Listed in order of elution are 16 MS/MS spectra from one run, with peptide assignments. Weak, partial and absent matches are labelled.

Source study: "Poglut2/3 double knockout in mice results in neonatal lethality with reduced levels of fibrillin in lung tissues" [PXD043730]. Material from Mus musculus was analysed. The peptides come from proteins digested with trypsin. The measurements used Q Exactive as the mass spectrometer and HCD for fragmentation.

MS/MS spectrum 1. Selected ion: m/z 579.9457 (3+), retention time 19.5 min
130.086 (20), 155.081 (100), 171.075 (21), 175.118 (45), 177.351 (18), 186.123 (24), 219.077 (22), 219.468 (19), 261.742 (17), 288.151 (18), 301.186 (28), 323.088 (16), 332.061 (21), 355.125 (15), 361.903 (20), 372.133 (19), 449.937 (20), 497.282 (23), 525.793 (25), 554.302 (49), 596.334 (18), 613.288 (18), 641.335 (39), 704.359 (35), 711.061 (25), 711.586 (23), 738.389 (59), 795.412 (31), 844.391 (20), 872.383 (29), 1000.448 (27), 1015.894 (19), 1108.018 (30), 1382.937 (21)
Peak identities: y1 175.12; y5 497.28; y6 554.30; y7 641.34; y16++ 704.36; y8 738.39; y9 795.41; a10 844.39; b10 872.38; b12 1000.45
Sequences that fit:
* ASGDRGEAGAAGPSGPAGPR - 90%
Mods: none; Elemental formula: C69H112N26O27; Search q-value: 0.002

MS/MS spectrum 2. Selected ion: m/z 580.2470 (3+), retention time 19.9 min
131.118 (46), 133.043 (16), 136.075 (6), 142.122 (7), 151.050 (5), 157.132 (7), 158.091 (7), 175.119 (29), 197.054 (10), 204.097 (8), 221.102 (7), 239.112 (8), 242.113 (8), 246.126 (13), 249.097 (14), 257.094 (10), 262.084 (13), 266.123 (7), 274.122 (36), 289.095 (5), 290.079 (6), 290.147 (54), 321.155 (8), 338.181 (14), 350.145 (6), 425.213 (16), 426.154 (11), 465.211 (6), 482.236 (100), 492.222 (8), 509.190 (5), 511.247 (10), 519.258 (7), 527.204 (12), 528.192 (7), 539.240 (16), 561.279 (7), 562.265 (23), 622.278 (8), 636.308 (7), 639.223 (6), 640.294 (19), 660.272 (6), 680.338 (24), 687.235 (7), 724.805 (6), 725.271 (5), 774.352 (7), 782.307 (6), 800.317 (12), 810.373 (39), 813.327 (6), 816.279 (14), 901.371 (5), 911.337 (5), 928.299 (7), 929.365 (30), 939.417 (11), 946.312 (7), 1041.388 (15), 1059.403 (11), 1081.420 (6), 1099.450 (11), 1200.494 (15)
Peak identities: no ion series assigned
Sequences that fit: no peptide assigned

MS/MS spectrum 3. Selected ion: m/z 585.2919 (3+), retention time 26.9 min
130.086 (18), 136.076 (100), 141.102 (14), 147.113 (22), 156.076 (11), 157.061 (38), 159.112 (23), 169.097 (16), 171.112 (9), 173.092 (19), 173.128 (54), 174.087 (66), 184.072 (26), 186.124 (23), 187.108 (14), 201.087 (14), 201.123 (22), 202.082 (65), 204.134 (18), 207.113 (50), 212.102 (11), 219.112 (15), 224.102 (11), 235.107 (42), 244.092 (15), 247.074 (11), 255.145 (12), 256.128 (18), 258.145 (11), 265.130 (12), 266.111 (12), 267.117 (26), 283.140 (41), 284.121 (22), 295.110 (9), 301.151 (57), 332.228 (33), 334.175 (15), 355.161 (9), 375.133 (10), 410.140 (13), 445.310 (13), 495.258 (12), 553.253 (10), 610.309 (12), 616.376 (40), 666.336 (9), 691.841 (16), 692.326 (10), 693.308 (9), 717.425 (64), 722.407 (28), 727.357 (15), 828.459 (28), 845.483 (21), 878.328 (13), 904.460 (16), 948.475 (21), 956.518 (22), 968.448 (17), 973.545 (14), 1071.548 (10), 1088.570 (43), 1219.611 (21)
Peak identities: imm(Y) 136.08; int. VA 171.11; a2 174.09; b2-H2O 184.07; y1-H2O 186.12; y1-NH3 187.11; b2 202.08; y1 204.13; int. AY-CO 207.11; int. AY 235.11; int. DQ 244.09; int. MD 247.07; int. SVA 258.15; int. YM-CO 267.12; b3-H2O 283.14; b3-NH3 284.12; int. YM 295.11; b3 301.15; y2 332.23; int. VAY 334.18; b4-NH3 355.16; int. MDQ 375.13; int. YMD 410.14; y3 445.31; y10++ 610.31; y5 616.38; y11++ 691.84; y6 717.43; y12++ 727.36; y7-NH3 828.46; y7 845.48; y8-NH3 956.52; y8 973.55; y9-NH3 1071.55; y9 1088.57; y10 1219.61
Sequences that fit:
* NSVAYMDQQTGNLKK(cam) - 60%
* NSVAYMDQQTGNLK(cam)K - 10%
The fragments leave the site open.

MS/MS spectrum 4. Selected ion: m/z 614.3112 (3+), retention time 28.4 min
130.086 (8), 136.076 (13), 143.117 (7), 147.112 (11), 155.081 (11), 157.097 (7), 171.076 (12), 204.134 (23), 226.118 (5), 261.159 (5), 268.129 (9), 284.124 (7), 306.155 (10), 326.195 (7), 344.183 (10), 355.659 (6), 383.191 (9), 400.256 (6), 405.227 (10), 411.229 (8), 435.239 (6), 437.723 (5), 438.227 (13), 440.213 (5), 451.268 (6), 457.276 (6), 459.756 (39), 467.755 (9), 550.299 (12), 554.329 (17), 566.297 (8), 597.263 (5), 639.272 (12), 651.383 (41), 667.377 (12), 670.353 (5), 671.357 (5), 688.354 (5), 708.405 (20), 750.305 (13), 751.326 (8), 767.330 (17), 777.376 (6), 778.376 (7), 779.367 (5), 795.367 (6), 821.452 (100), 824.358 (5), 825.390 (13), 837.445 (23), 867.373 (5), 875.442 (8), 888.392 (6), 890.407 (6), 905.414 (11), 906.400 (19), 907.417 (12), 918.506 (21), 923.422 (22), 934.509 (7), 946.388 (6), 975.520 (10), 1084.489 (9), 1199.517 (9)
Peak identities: y1-NH3 130.09; y1 147.11; int. GP 155.08; b2 157.10; int. GP(ox) 171.08; y2 204.13; int. AGP 226.12; int. P(ox)GP 268.13; int. GP(ox)P(ox) 284.12; y7++ 326.20; b4 383.19; y4 400.26; y9++ 411.23; b5 440.21; y5 457.28; y10++ 459.76; y6 554.33; y7 651.38; y8 708.41; b9 795.37; y9 821.45; b11-H2O 905.41; b11-NH3 906.40; y10 918.51; b11 923.42; y11 975.52
Sequences that fit:
* VGP(ox)P(ox)GPSGNAGPP(ox)GPPGPVGK - 65%
* VGPP(ox)GP(ox)SGNAGPP(ox)GPPGPVGK - 5%
The fragments leave the site open.

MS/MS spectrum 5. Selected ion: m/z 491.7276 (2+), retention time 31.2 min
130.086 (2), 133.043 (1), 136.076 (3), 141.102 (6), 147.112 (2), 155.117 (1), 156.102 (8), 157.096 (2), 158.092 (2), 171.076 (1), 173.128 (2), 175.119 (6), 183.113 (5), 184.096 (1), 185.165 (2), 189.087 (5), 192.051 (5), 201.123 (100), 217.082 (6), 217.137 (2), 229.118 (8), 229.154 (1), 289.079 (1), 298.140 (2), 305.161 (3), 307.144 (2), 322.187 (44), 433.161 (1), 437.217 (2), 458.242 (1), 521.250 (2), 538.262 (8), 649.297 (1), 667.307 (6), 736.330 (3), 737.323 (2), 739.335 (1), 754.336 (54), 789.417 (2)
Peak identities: y1-NH3 158.09; y1 175.12; int. SE-CO 189.09; a2 201.12; int. SE 217.08; b2 229.12; b3-H2O 298.14; y2-NH3 305.16; y2 322.19; y3 437.22; y4 538.26; y5-H2O 649.30; y5 667.31; y6-H2O 736.33; y6 754.34
Sequences that fit:
* DISETDFR - 99%
Mods: none; Elemental formula: C41H63N11O17; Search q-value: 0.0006

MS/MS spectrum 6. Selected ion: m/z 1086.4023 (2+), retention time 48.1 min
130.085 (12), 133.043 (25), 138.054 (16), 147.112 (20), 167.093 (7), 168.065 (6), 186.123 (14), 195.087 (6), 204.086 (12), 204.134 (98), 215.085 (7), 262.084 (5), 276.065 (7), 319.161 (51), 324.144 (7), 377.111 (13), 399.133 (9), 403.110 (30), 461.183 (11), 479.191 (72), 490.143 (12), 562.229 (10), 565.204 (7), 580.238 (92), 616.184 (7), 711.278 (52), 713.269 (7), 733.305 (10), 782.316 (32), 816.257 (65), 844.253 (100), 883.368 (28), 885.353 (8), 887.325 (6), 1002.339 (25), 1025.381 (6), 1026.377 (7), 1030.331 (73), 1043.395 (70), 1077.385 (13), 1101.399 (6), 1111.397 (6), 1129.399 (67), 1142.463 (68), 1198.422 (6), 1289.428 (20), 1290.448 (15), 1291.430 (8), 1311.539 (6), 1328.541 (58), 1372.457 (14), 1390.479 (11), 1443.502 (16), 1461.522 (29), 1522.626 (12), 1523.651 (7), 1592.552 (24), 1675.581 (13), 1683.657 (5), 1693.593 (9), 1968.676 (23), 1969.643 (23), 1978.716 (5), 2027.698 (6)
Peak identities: y1-NH3 130.09; imm(C(cam)) 133.04; y1 147.11; int. GH-CO 167.09; y2-H2O 186.12; int. GH 195.09; y2 204.13; a2 215.09; int. C(cam)T 262.08; int. C(cam)D 276.07; y3 319.16; int. HW 324.14; int. TC(cam)D 377.11; b3 403.11; y4-H2O 461.18; y4 479.19; b4 490.14; y5-H2O 562.23; b9++ 565.20; y5 580.24; y6 711.28; y12++ 733.31; y7 782.32; a7 816.26; b7 844.25; y8 883.37; y15++ 885.35; a8 1002.34; y9-H2O 1025.38; y9-NH3 1026.38; b8 1030.33; y9 1043.40; prec-H2O++ 1077.39; a9 1101.40; b9-H2O 1111.40; b9 1129.40; y10 1142.46; b10 1289.43; y11 1328.54; b11-H2O 1372.46; b11 1390.48; b12-H2O 1443.50; b12 1461.52; y13 1522.63; b13 1592.55; b14-H2O 1675.58; b14 1693.59; b16 1968.68
Sequences that fit:
* C(pyrocam)VC(cam)SC(cam)GHWVC(cam)TAMTC(cam)DGK - 75%

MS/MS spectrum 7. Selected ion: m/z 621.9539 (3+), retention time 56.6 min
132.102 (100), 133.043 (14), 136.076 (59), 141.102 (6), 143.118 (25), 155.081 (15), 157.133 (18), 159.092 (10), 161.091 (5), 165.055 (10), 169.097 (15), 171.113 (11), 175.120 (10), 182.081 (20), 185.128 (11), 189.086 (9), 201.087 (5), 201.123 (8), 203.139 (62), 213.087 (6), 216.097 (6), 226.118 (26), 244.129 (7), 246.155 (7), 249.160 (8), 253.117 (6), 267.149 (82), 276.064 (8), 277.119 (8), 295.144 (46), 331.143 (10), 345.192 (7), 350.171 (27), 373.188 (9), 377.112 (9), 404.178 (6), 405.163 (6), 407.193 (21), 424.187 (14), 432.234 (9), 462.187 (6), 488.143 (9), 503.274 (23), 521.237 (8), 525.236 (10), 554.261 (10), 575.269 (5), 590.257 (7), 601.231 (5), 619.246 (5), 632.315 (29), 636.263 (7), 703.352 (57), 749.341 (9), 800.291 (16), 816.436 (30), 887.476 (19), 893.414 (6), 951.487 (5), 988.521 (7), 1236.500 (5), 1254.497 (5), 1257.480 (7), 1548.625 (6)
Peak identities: y1 132.10; imm(C(cam)) 133.04; imm(Y) 136.08; y2-H2O 185.13; y2 203.14; a2 267.15; b2 295.14; int. TC(cam)D 377.11; int. DKY 407.19; b3 424.19; int. NDKY 521.24; b4 525.24; b6 800.29; y8 951.49; b10 1257.48; b12 1548.63
Sequences that fit:
* FFETC(cam)DLDNDKYIAL - 99%
Mods: carbamidomethylation on C5; Elemental formula: C84H122N18O28S; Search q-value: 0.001

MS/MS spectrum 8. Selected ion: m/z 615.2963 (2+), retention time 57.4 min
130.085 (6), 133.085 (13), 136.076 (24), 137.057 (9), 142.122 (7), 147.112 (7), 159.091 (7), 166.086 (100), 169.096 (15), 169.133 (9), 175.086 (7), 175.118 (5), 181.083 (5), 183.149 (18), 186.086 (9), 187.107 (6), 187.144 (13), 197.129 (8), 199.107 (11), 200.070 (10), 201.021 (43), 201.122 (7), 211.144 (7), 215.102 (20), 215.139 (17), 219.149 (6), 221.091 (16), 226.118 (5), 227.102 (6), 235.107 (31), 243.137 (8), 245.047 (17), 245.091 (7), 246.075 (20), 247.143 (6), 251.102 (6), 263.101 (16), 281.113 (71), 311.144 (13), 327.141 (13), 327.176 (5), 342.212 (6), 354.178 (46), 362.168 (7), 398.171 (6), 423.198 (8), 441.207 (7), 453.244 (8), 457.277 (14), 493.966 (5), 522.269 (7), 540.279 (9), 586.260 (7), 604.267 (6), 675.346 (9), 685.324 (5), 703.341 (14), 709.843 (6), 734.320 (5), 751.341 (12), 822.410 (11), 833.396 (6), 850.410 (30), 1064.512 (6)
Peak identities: imm(Y) 136.08; y1 166.09; a2 169.13; b2 197.13; int. PAG 226.12; y2-H2O 263.10; y2 281.11; int. PAGQ 354.18; y3-H2O 362.17; int. SYF 398.17; int. PAGQS 441.21; b5 453.24; b6-H2O 522.27; b6 540.28; a7 675.35; b7-H2O 685.32; b7 703.34; a8 822.41; b8 850.41; b10 1064.51
Sequences that fit:
* VPAGQSYFVDF - 99%
Mods: none; Elemental formula: C59H80N12O17; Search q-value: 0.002

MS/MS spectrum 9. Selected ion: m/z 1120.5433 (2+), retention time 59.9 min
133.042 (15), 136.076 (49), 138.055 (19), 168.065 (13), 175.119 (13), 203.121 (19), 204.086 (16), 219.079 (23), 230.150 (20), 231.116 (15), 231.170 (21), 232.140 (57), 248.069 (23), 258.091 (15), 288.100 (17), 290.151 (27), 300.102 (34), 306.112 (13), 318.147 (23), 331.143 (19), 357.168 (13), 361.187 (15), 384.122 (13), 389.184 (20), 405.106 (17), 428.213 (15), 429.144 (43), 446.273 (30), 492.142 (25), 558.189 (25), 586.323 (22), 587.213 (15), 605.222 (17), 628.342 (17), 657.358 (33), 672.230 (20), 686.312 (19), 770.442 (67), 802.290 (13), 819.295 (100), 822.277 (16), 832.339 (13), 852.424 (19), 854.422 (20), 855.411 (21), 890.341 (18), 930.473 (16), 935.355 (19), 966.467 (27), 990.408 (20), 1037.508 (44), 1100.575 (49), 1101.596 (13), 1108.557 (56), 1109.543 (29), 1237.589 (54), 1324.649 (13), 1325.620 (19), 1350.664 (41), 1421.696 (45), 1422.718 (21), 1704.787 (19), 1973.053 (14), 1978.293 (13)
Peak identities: imm(C(cam)) 133.04; b2 230.15; y2 231.17; b5 586.32; b6 657.36; b7 770.44; b8 930.47; b10 1100.58; b15 1704.79
Sequences that fit:
* TKDLQAIC(cam)GLSC(cam)DELSSMVL - 85%
Mods: carbamidomethylation on C8 and carbamidomethylation on C12; Elemental formula: C92H158N24O34S3; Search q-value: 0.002

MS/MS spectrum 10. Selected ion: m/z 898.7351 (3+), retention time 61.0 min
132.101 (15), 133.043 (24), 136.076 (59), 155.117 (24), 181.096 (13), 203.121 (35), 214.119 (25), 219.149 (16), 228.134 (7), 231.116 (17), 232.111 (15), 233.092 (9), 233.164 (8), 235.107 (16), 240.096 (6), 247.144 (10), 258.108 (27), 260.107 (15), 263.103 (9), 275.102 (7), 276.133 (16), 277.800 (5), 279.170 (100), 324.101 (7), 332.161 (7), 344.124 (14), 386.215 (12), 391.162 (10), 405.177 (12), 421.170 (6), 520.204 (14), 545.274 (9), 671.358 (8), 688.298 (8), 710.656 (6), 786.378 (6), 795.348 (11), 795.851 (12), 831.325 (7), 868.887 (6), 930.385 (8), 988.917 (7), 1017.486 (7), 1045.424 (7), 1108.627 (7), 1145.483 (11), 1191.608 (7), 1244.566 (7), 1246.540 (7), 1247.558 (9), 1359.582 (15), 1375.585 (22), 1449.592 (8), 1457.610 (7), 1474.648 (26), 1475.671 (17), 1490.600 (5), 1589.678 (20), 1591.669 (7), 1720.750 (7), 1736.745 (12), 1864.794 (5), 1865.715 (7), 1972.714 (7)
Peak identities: y1 132.10; imm(C(cam)) 133.04; imm(Y) 136.08; a2 203.12; int. VF-CO 219.15; int. NL 228.13; b2 231.12; int. C(cam)V-CO 232.11; int. DF-CO 235.11; int. QE-H2O 240.10; int. VF 247.14; int. QE 258.11; int. C(cam)V 260.11; int. DF 263.10; int. FQ 276.13; y2 279.17; int. YC(cam) 324.10; int. DFQ 391.16; int. FQE 405.18; int. QEY 421.17; int. DFQE 520.20; b5 545.27; b12++ 688.30; b14++ 795.35; b14++ isotope 795.85; b15++ 868.89; b17-NH3++ 988.92; b9 1017.49; b11 1246.54; b12 1375.59; b13-NH3 1457.61; b13 1474.65; b14 1589.68; b15 1736.75; b16 1864.79
Sequences that fit:
* VMSNLDSNRDNEVDFQEYC(cam)VFL - 99%
Mods: carbamidomethylation on C19; Elemental formula: C115H172N30O41S2; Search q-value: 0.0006

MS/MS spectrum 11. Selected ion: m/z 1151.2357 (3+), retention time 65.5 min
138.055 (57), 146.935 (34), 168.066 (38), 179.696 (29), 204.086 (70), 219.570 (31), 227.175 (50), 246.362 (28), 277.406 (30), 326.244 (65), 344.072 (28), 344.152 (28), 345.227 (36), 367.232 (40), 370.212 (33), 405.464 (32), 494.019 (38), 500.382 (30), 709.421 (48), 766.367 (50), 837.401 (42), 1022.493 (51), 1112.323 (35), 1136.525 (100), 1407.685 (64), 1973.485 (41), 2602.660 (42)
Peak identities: b2 227.18; b3 326.24; y3 345.23; int. QQL 370.21; y6 766.37; y7 837.40; y9 1022.49; y10 1136.53; y13 1407.69
Sequences that fit:
* LLVISAPNDEDWAYSQQLSALNGQAC(cam)NFGLR as its M+1 isotope - 85%
Mods: carbamidomethylation on C26; Elemental formula: C151H232N42O49S; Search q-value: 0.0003

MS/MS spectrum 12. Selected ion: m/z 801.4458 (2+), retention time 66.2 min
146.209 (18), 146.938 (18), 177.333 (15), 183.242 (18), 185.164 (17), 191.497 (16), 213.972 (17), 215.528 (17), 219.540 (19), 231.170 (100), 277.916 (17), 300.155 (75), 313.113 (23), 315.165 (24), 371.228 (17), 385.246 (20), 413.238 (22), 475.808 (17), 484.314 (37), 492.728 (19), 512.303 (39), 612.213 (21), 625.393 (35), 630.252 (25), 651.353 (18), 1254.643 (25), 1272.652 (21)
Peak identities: y2 231.17; b3 300.16; int. NTV 315.17; a4 385.25; b4 413.24; a5 484.31; b5 512.30; b6 625.39; b12-H2O 1254.64; b12 1272.65
Sequences that fit:
* LGELVLGPYDNTVVL - 90%
Mods: none; Elemental formula: C74H120N16O23; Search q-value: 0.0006

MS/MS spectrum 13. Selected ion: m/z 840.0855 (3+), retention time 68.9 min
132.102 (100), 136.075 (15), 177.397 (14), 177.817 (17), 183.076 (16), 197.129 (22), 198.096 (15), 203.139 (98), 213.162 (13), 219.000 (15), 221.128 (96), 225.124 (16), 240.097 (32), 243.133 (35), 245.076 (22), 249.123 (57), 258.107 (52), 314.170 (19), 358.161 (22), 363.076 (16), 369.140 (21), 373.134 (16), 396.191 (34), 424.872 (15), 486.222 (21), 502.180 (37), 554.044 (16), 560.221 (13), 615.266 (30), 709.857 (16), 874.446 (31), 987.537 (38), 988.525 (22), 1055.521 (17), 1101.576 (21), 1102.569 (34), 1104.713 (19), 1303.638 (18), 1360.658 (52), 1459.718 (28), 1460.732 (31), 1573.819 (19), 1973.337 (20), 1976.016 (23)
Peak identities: y1 132.10; y2 203.14; a2 221.13; int. EL-H2O 225.12; int. EQ-H2O 240.10; int. EL 243.13; int. DE 245.08; b2 249.12; int. EQ 258.11; y3-H2O 314.17; int. LDE 358.16; int. DEQ 373.13; b3 396.19; int. LDEQ 486.22; int. DEQE 502.18; b7 874.45; b8 987.54; b9 1101.58; b11 1303.64; b12 1360.66; b13 1459.72; b13 isotope 1460.73
Sequences that fit:
* TFFILHDINSDGVLDEQELEAL - 90%
Mods: none; Elemental formula: C113H172N26O39; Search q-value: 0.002

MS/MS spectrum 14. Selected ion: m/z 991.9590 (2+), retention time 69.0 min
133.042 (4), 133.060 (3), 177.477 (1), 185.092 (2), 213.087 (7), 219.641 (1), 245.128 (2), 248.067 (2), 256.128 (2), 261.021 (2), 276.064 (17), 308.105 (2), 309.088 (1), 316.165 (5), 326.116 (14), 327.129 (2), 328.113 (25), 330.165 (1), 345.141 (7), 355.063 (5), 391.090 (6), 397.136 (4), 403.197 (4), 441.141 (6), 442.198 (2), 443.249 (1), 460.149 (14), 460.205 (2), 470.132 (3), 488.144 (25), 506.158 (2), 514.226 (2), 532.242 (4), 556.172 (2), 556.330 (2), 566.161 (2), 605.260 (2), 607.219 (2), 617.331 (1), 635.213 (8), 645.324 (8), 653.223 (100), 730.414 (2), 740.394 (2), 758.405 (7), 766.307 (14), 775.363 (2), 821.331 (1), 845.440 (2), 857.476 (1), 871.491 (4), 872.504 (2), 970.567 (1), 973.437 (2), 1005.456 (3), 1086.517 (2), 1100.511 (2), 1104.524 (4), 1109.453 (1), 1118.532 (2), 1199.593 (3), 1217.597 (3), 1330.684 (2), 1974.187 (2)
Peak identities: imm(C(cam)) 133.04; int. SP 185.09; int. PD 213.09; int. PF 245.13; int. DC(cam)-CO 248.07; int. DC(cam) 276.06; y2-H2O 308.11; int. PFA 316.17; y2 326.12; int. PDD 328.11; int. SEL 330.17; int. DDC(cam) 391.09; int. SPFA 403.20; y3 441.14; b5-H2O 442.20; int. SELL 443.25; b5 460.21; int. PDDC(cam) 488.14; int. PFASE 532.24; y4 556.17; y5-H2O 635.21; int. PFASEL 645.32; y5 653.22; y6 766.31; b8 775.36; b10-H2O 973.44; b11-H2O 1086.52; b11 1104.52; b12-H2O 1199.59; b12 1217.60; b13 1330.68
Sequences that fit:
* VADSSPFASELLIPDDC(cam)F - 90%
Mods: carbamidomethylation on C17; Elemental formula: C88H131N19O31S; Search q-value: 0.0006

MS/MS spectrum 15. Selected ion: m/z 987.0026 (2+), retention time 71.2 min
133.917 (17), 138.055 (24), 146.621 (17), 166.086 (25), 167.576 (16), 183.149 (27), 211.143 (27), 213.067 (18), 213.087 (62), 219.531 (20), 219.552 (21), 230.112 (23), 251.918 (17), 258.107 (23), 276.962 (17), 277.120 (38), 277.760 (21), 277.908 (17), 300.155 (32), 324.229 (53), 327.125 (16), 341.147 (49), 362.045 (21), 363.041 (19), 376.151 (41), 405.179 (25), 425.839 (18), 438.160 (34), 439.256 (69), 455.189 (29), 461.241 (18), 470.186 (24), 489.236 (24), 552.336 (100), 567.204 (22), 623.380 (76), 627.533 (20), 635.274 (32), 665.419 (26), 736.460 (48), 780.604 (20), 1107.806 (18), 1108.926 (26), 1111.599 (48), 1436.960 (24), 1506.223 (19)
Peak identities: y1 166.09; a2 183.15; b2 211.14; y2-H2O 277.12; int. DIA 300.16; b3 324.23; int. PDQ 341.15; int. PYD 376.15; y3-H2O 405.18; int. PIID 439.26; int. PDQE 470.19; int. PYDI 489.24; b5 552.34; y5 635.27; b6 665.42; b7 736.46; b10 1111.60
Sequences that fit:
* LPIIDIAPYDIGGPDQEF - 90%
Mods: none; Elemental formula: C92H137N19O29; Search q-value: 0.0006

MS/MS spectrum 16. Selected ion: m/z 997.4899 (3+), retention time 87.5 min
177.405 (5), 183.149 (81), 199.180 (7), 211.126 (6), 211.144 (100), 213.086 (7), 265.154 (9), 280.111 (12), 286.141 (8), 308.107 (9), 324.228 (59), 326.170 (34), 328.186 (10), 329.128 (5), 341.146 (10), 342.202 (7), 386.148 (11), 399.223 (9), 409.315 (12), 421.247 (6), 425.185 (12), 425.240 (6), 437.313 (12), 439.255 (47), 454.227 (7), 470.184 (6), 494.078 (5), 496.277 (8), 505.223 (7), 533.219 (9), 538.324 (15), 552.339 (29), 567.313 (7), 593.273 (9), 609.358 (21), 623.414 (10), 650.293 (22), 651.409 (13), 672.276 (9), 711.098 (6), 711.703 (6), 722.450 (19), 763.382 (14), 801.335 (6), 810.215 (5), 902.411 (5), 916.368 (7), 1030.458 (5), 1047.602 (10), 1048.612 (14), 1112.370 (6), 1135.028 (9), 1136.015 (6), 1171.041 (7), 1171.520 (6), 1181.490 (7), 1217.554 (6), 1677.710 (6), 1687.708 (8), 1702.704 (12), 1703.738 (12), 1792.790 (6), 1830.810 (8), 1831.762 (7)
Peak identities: a2 183.15; b2 211.14; int. PD 213.09; y2 265.15; int. C(cam)F-CO 280.11; int. DVA 286.14; int. C(cam)F 308.11; b3 324.23; int. PLD 326.17; int. IDV 328.19; int. PAC(cam) 329.13; int. PDQ 341.15; int. IID 342.20; int. GPAC(cam) 386.15; int. IDVA 399.22; a4 409.32; y3 425.19; b4 437.31; int. PIID 439.26; int. PDQE 470.18; int. PLDIG 496.28; int. PIIDV 538.32; b5 552.34; int. PLDIGA 567.31; y5 593.27; int. PIIDVA 609.36; a6 623.41; y6 650.29; b6 651.41; b7 722.45; y7 763.38; y8 916.37; b10 1047.60; y15 1702.70
Sequences that fit:
* LPIIDVAPLDIGAPDQEFGLDIGPAC(cam)FV, carrying a potassium ion in place of a proton (+37.956 Da) at an undetermined site - 90%